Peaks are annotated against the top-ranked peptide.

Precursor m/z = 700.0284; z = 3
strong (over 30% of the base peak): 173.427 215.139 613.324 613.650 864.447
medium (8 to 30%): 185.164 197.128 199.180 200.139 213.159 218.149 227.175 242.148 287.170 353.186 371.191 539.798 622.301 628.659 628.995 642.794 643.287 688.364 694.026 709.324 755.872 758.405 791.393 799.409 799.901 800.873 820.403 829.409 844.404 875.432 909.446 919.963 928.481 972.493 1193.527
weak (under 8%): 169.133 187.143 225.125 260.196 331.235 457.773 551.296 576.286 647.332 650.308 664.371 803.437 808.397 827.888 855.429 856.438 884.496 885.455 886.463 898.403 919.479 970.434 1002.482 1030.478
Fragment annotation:
* 218.149 = y2 +AK
* 331.235 = y3 +I
* 539.798 = y9 2+
* 758.405 = y13 2+
* 864.447 = y15 2+ +PD
* 928.481 = y16 2+ +Q
* 371.191 = b3 +EIQ
* 827.888 = b14 2+
* 200.139 = y2-H2O
* 855.429 = y15-H2O 2+
* 919.479 = y16-H2O 2+
* 919.963 = y16-NH3 2+
* 225.125 = b2-H2O
* 353.186 = b3-H2O
* 709.324 = b7-H2O
* 1002.482 = b9-H2O
* 875.432 = b15-H2O 2+
* 215.139 = a2
* 694.026 = prec-H2O 3+
ID: EIQPDGSRHPFDQFIIAK
Estimated probability: 0.90
Not ruled out: none
Modifications: none; Molecular formula: C95H144N26O28; Explained intensity: 37%; Backbone bonds with an ion: 7 of 17; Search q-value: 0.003; Measured neutral mass: 2097.063 Da; Order not shown by the fragments: E1-I2, P4-D5, G6-H9, P10-F14, A17-K18

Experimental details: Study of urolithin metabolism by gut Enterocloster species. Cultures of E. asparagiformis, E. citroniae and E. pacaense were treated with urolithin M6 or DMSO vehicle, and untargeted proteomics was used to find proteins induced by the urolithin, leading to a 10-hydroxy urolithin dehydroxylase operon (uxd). The sample: material: cell lysate; treatment: vehicle (DMSO); time: 4 h. Proteins were digested with trypsin. MS used: Orbitrap Fusion.